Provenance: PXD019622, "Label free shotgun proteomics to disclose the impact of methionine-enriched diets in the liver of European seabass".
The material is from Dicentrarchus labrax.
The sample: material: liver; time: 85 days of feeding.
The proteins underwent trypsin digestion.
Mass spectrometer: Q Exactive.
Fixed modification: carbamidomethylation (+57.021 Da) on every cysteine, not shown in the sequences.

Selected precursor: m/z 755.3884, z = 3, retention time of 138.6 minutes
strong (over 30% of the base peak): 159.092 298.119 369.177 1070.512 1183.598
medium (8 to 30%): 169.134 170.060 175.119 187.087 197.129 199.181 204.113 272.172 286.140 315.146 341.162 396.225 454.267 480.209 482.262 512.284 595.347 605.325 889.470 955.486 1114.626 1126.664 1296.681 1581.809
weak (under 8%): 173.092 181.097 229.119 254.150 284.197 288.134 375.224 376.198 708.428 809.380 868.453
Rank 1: ATWQPVGDLLIDSLQDHIDK (99%)
Modifications: none
Elemental formula: C101H158N26O33
Precursor error: -2.2 ppm
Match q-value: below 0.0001
Protein match: Utrophin (utrn, A0A8C4ESG3)
Residues: 2842-2861
Taxon: Dicentrarchus labrax
Measured neutral mass: 2263.143 Da
What each peak is:
* 159.092 = immonium W
* 169.134 = int. PV-CO
* 173.092 = b2+
* 197.129 = int. PV
* 229.119 = int. DL
* 254.150 = int. PVG
* 286.140 = int. GDL
* 288.134 = int. TW
* 315.146 = int. WQ
* 341.162 = b3-H2O+
* 369.177 = int. PVGD
* 375.224 = y3+
* 482.262 = int. PVGDL
* 512.284 = y4+
* 595.347 = int. PVGDLL
* 868.453 = y7+
* 889.470 = y16++
* 955.486 = y8+
* 1070.512 = y9+
* 1183.598 = y10+
* 1296.681 = y11+
* 1581.809 = y14+